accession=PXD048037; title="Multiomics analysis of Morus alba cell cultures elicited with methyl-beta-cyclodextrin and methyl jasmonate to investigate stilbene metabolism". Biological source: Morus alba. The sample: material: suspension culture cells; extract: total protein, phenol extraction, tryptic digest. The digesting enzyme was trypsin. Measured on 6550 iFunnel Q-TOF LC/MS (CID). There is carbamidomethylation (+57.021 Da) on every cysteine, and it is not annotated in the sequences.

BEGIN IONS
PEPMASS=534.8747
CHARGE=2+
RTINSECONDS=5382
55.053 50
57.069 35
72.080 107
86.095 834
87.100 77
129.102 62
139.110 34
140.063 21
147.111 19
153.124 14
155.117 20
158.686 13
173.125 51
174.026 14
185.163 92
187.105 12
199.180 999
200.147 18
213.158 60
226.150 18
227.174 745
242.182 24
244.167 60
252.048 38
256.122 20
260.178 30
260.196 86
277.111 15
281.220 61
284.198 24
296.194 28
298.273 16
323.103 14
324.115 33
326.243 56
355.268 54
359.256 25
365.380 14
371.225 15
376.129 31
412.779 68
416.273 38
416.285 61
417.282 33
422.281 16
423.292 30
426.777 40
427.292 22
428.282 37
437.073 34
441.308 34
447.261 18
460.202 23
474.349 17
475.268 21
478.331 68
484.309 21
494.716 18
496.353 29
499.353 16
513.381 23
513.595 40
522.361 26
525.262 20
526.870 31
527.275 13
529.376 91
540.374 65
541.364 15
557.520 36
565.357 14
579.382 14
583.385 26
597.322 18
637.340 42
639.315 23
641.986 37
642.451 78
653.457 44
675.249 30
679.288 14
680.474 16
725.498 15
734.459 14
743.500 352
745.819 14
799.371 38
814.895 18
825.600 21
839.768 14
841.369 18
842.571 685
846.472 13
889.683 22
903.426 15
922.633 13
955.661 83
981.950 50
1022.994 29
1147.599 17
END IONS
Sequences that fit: {"ILVTLLGVLK": "weak, 50%", "ILVTLIGVLK": "weak, 50%"}
I/L variants: identical fragment masses.
Precursor neutral mass: 1067.735 Da
Ions assigned for the leading candidate:
y1 147.11
y2 260.20
y4 416.29
y5 529.38
y6 642.45
y7 743.50
y8 842.57
y9 955.66
y9²⁺ 478.33
b2 227.17
b3 326.24
b4 427.29
b5 540.37
b6 653.46
b9 922.63
y1-H2O 129.10
y7-H2O 725.50
y8-H2O²⁺ 412.78
b5-H2O 522.36
a2 199.18
LV-CO internal 185.16
LV internal 213.16
LLG internal 284.20
V immonium 72.08
L/I immonium 86.10
L/I immonium 13C 87.10